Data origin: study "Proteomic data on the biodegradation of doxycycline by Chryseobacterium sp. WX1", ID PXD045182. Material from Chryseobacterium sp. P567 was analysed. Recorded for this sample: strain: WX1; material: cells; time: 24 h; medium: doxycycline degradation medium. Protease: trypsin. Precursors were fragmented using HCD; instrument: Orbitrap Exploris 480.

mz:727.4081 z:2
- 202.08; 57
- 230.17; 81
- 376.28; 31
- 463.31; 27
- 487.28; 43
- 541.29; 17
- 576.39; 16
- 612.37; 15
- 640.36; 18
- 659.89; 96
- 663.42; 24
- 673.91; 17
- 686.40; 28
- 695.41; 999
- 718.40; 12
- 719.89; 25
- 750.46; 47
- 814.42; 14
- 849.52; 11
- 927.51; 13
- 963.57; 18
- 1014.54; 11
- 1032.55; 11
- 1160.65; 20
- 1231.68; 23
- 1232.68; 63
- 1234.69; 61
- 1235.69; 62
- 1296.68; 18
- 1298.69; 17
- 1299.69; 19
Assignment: [TMT6plex]-GGM[Oxidation]NVSSLSK[TMT6plex]
Estimated confidence: good, 90%
Other candidates: none
PTMs: a TMT 6/10/11-plex tag on the N-terminus, oxidation on M3 and a TMT 6/10/11-plex tag on K10
Elemental formula: C55[13C]8H110N14[15N]2O20S
Calculated mass: 1452.8012 Da
Mass error: +0.3 ppm
Explained intensity: 70%
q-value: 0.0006
Protein: Opacity protein (AOB46_12215, A0A0N0IVZ2)
Precursor neutral mass: 1452.802 Da
Peak identities: {"376.28": "y1+", "463.31": "y2+", "576.39": "y3+", "663.42": "y4+", "750.46": "y5+", "849.52": "y6+", "963.57": "y7+", "541.29": "b4-CH4SO+", "640.36": "b5-CH4SO+", "814.42": "b7-CH4SO+", "927.51": "b8-CH4SO+", "1014.54": "b9-CH4SO+", "695.41": "precursor-CH4SO++", "718.40": "precursor-H2O++", "230.17": "cleaved tag"}